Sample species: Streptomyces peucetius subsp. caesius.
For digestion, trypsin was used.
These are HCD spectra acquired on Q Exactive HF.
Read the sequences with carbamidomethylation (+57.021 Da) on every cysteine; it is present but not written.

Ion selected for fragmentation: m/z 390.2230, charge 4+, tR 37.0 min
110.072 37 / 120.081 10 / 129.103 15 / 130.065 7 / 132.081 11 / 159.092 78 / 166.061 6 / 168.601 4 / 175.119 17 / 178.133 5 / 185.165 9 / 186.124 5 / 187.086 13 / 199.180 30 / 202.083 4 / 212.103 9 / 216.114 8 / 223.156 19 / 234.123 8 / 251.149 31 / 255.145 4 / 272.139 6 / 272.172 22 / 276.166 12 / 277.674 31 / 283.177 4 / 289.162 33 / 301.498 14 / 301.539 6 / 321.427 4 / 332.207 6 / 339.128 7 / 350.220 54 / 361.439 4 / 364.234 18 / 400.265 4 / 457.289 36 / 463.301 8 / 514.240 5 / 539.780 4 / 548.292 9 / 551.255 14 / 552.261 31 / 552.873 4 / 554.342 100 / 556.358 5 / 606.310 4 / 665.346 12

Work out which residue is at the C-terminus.
Arginine [R].

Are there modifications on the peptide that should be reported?
No, nothing to report.

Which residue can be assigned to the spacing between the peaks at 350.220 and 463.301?
Between the peaks lies a gap of 113.081, matching leucine or isoleucine (L/I), for which the residue mass is 113.084.

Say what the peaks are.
[(110.072, "immonium H"), (159.092, "immonium W"), (175.119, "y1"), (185.165, "a2"), (186.124, "int. GK"), (202.083, "int. NS"), (212.103, "int. PN"), (223.156, "int. IH-CO"), (251.149, "int. IH"), (255.145, "y2-NH3"), (272.172, "y2"), (277.674, "y5++"), (283.177, "int. PGK"), (332.207, "b3-H2O"), (350.220, "b3"), (364.234, "int. IHI"), (400.265, "y3"), (457.289, "y4"), (463.301, "b4"), (539.780, "y10-NH3++"), (548.292, "y10++"), (554.342, "y5")]

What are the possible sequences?
VIHIPNSGWPGKPR, 0.99

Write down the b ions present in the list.
b3 and b4.